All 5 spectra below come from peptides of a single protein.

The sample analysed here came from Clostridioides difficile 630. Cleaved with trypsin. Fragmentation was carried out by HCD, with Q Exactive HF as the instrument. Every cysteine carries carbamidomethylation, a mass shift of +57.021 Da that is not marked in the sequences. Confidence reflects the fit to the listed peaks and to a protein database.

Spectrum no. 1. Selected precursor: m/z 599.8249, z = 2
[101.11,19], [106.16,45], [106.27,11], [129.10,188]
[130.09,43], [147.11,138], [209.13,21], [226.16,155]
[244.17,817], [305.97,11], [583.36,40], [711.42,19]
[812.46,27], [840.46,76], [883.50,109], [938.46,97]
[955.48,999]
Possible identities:
#1 RLALEAGEDPK [firm, 99%]
Assigned peaks:
101.11	Imm-K
129.10	y1-H2O
130.09	y1-NH3
147.11	y1
226.16	y2-H2O
244.17	y2
583.36	b5
711.42	b7
812.46	a8
840.46	b8
938.46	b9-NH3
955.48	b9

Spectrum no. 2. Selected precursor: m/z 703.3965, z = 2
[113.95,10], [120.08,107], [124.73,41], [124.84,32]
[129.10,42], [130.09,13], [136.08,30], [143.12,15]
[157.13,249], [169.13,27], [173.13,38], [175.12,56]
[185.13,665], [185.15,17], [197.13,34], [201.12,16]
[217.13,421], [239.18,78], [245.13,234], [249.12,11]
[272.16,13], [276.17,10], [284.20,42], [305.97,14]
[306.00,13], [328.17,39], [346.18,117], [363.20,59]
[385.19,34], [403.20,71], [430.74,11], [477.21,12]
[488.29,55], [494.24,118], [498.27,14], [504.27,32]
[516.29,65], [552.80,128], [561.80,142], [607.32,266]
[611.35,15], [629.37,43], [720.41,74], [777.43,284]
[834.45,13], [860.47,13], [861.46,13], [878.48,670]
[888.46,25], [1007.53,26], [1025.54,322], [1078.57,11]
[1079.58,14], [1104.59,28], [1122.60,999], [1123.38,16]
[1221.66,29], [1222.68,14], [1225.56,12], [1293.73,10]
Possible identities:
#1 LAVPFTGIIMSTR [firm, 99%]
Assigned peaks:
120.08	Imm-F
157.13	a2
169.13	internal VP-CO
175.12	y1
185.13	b2
197.13	internal VP
217.13	internal PF-CO
245.13	internal PF
249.12	internal FT
272.16	internal TGI
276.17	y2
284.20	b3
346.18	y3-NH3
363.20	y3
403.20	internal PFTG
430.74	y8-H2O²⁺
477.21	y4-NH3
494.24	y4
504.27	y9-H2O²⁺
516.29	internal PFTGI
552.80	y10-H2O²⁺
561.80	y10²⁺
607.32	y5
611.35	b6-H2O
629.37	b6
720.41	y6
777.43	y7
860.47	y8-H2O
878.48	y8
1007.53	y9-H2O
1025.54	y9
1104.59	y10-H2O
1122.60	y10
1221.66	y11

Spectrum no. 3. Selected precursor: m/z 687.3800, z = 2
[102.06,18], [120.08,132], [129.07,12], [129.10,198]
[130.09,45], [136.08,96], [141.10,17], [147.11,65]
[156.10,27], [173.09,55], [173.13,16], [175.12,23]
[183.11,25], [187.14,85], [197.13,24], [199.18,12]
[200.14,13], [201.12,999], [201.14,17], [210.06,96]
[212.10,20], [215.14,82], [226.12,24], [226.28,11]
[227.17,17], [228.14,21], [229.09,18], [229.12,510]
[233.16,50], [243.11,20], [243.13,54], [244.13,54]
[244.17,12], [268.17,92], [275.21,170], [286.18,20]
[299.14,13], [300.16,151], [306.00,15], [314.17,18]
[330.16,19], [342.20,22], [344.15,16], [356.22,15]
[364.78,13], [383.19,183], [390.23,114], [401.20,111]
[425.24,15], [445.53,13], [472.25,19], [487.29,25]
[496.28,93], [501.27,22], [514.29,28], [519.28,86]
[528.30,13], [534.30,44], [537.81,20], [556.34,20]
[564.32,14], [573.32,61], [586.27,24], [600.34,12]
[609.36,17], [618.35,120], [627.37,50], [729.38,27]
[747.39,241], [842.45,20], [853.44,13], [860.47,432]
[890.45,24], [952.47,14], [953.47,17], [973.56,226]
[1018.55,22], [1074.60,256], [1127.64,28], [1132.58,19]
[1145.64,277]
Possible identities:
#1 DIATLLEVEDKK [firm, 99%]
Assigned peaks:
102.06	Imm-E
129.10	y1-H2O
130.09	y1-NH3
147.11	y1
173.09	internal AT
187.14	internal TL-CO
197.13	internal TL-H2O
199.18	internal LL-CO
201.12	a2
215.14	internal TL
227.17	internal LL
229.12	b2
243.13	internal LE
244.13	internal DK
268.17	internal IAT-H2O
275.21	y2
286.18	internal IAT
300.16	b3
342.20	internal LEV
344.15	internal VED
356.22	internal LLE
383.19	b4-H2O
390.23	y3
401.20	b4
487.29	y8²⁺
496.28	b5-H2O
501.27	y4-H2O
514.29	b5
519.28	y4
537.81	y9²⁺
564.32	y10-H2O²⁺
573.32	y10²⁺
600.34	y5-H2O
609.36	b6-H2O
618.35	y5
627.37	b6
729.38	y6-H2O
747.39	y6
860.47	y7
973.56	y8
1074.60	y9
1127.64	y10-H2O
1145.64	y10

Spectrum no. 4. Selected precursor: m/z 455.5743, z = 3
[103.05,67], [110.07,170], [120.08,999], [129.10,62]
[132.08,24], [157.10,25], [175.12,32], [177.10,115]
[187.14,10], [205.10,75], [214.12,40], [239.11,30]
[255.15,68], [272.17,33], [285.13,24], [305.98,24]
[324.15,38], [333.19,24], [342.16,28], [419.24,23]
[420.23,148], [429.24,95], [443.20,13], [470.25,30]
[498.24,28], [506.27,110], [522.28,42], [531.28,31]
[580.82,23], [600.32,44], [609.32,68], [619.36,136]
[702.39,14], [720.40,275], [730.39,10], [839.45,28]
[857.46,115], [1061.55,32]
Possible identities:
#1 FGVGFHTISFPR [firm, 99%]
Assigned peaks:
110.07	Imm-H
120.08	Imm-F
129.10	internal GV-CO
157.10	internal GV
175.12	y1
177.10	a2
205.10	b2
214.12	internal GVG
239.11	internal HT
255.15	y2-NH3
272.17	y2
285.13	internal FH
342.16	internal GFH
419.24	y3
420.23	y7-H2O²⁺
429.24	y7²⁺
443.20	internal GFHT
506.27	y4
522.28	y9-H2O²⁺
531.28	y9²⁺
580.82	y10²⁺
600.32	y11-H2O²⁺
609.32	y11²⁺
619.36	y5
702.39	y6-H2O
720.40	y6
839.45	y7-H2O
857.46	y7
1061.55	y9

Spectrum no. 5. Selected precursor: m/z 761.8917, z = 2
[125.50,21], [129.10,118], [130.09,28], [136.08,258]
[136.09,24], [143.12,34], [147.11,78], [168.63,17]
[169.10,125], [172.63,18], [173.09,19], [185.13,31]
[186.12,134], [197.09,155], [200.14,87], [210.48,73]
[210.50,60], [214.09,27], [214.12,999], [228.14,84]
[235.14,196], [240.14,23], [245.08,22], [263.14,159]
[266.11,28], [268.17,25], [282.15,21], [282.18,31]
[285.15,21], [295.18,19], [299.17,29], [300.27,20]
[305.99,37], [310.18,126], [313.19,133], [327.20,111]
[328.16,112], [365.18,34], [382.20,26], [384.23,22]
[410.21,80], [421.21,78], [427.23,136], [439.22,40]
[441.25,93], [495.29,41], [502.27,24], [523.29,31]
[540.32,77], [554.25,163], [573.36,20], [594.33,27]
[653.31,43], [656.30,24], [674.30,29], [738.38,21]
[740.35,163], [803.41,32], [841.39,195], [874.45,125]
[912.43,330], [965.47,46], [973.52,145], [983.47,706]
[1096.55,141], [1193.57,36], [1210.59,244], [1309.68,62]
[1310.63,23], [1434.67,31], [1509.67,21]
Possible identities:
#1 VNVNIAATSVDEYK [firm, 99%]
Assigned peaks:
129.10	y1-H2O
130.09	y1-NH3
136.08	Imm-Y
147.11	y1
173.09	internal AT
185.13	internal IA
186.12	a2
197.09	b2-NH3
200.14	internal NI-CO
214.12	b2
228.14	internal NI
245.08	internal DE
295.18	b3-H2O
299.17	internal NIA
310.18	y2
313.19	b3
327.20	internal VNI
328.16	internal NVN
410.21	b4-NH3
421.21	y7²⁺
427.23	b4
439.22	y3
441.25	internal NVNI
523.29	b5-NH3
540.32	b5
554.25	y4
594.33	b6-NH3
653.31	y5
740.35	y6
841.39	y7
912.43	y8
965.47	y9-H2O
983.47	y9
1096.55	y10
1193.57	y11-NH3
1210.59	y11
1309.68	y12

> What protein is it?
Thiamine biosynthesis protein ThiH (thiH, Q185U4).

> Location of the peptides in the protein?
DIATLLEVEDKK (40-51), RLALEAGEDPK (123-133), VNVNIAATSVDEYK (160-173), FGVGFHTISFPR (254-265), LAVPFTGIIMSTR (295-307).

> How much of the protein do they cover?
In residues: 62 of 458, or 14%.